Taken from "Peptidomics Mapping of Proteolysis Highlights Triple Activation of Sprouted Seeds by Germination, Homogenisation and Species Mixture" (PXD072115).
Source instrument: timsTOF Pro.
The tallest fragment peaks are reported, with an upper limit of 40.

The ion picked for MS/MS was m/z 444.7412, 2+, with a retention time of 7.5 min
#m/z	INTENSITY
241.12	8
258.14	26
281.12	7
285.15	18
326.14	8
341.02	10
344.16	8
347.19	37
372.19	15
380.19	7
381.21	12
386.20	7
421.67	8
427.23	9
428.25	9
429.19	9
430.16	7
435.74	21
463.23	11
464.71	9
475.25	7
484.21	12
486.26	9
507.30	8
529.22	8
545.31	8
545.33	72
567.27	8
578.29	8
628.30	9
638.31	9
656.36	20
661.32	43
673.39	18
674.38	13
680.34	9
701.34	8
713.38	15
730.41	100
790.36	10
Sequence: GTGQVVAEK (prob. 99%)
PTMs: none; Formula: C37H65N11O14; Error: -3.8 ppm; Cleavages seen: 4 of 8; Protein: Seed biotin-containing protein SBP65 (LOC101504303, A0A1S2XET4); Position in protein: 156-164; Termini: one end was not made by the enzyme
Peak assignments:
- y7, 730.41
- y5, 545.33
- y3, 347.19
- y2-18, 258.14
- precursor-18^2+, 435.74
- y6-17, 656.36
- y6, 673.39
- GQV internal, 285.15
- y7-17, 713.38
- y4-18, 428.25
- b4-18, 326.14
- b4, 344.16